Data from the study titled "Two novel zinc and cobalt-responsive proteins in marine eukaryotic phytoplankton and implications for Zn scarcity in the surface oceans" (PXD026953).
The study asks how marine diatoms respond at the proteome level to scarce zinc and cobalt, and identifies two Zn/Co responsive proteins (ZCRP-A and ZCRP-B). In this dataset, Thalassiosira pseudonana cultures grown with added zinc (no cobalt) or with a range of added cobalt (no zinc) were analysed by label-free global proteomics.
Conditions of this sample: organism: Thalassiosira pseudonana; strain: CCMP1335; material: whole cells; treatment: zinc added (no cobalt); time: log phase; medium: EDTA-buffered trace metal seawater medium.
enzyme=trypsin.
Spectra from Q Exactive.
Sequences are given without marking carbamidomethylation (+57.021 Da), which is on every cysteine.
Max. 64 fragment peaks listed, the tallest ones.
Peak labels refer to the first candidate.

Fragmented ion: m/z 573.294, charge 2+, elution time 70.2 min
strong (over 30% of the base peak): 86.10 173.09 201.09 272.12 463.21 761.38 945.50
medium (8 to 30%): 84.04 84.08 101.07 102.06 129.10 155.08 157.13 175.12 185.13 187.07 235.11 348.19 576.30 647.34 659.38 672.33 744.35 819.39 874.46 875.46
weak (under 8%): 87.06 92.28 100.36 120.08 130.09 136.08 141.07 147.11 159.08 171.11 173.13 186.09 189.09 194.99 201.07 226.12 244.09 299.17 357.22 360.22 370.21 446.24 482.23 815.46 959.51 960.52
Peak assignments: 147.11 -> y1, 348.19 -> y4, 463.21 -> y5, 576.30 -> y6, 647.34 -> y7, 761.38 -> y8, 874.46 -> y9, 945.50 -> y10, 201.09 -> b2, 272.12 -> b3, 129.10 -> y1-H2O, 130.09 -> y1-NH3, 744.35 -> y8-NH3, 482.23 -> b5-NH3, 173.09 -> a2, 157.13 -> internal-AL-CO, 185.13 -> internal-AL, 186.09 -> internal-NA, 299.17 -> internal-ALN, 370.21 -> internal-ALNA, 84.04 -> Imm-E-H2O, 84.08 -> Imm-K-NH3, 86.10 -> Imm-L/I, 87.06 -> Imm-N, 102.06 -> Imm-E
Likeliest peptide: AEALNALDGGSK
How sure: 99%
Theoretical neutral mass: 1144.5724 Da
Protein: Peptidase M16 N-terminal domain-containing protein (THAPSDRAFT_23111, B8C5T0)
Protein positions: 348-359
Measured neutral mass: 1144.573 Da
Order not shown by the fragments: A1-E2, G9-S11